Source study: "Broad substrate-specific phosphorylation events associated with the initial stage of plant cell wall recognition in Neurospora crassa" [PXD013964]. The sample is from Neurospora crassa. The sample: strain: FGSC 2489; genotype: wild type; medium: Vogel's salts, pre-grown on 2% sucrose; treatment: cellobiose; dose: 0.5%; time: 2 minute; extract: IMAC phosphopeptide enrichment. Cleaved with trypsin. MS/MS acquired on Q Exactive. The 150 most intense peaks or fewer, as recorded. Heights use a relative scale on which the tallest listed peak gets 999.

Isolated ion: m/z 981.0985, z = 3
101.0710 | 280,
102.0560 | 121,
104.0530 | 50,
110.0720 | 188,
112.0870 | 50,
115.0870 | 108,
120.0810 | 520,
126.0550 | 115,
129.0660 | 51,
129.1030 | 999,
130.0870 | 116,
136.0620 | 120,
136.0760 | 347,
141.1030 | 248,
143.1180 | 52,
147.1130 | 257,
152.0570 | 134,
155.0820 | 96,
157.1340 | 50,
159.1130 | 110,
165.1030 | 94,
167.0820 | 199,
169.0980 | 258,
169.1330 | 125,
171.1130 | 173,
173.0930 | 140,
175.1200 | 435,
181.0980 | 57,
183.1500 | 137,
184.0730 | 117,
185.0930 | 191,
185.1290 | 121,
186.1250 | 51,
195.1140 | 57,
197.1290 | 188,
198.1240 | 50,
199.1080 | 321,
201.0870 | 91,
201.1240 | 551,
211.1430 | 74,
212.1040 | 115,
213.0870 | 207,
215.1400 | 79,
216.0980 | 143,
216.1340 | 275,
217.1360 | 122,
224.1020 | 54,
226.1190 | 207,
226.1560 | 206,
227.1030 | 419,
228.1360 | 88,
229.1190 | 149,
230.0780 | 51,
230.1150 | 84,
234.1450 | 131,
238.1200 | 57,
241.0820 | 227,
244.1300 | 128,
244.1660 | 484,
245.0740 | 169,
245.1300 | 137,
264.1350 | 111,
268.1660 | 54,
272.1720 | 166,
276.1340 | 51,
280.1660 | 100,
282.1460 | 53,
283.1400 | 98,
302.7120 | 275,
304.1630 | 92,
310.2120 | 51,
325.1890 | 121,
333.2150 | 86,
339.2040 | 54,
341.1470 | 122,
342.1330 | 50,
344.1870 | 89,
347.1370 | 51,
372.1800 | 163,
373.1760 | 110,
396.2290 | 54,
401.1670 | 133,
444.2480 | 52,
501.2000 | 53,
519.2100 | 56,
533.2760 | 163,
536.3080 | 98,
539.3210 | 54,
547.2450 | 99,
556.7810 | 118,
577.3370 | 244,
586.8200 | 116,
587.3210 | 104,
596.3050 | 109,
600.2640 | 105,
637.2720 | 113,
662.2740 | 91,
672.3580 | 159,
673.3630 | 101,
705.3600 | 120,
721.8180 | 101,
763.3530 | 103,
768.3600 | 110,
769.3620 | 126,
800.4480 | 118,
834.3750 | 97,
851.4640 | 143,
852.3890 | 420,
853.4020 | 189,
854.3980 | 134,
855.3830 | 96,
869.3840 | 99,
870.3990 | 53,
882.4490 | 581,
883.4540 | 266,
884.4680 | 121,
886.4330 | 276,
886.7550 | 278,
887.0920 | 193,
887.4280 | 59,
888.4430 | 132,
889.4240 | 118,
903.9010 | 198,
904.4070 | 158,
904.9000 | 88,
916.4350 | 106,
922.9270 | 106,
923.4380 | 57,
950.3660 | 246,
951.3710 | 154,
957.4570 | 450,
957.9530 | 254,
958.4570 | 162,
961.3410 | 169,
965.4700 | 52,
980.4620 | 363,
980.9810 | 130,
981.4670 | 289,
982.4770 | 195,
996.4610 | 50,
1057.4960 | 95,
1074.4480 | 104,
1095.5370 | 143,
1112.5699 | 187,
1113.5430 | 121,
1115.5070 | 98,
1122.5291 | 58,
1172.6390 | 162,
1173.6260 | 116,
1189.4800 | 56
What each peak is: 102.0560 E immonium; 129.1030 y1-H2O; 130.0870 y1-NH3; 147.1130 y1; 201.1240 a2; 226.1560 y2-H2O; 229.1190 b2; 244.1660 y2; 444.2480 b4; 539.3210 b5-H2O; 556.7810 y10^2+; 672.3580 b6; 673.3630 b6 iso1; 800.4480 b7; 1095.5370 y10-NH3; 1112.5699 y10
ID: DISKLDKPS(ph)EPENS(ph)EPEVDENGKPK
Confidence: 0.70
Not ruled out: DIS(ph)KLDKPS(ph)EPENSEPEVDENGKPK, probability 0.15; anything else, probability 0.15
Protein: JmjC domain-containing protein (dmm-1, Q1K4Y2)
Position in protein: 544-568
Precursor neutral mass: 2940.274 Da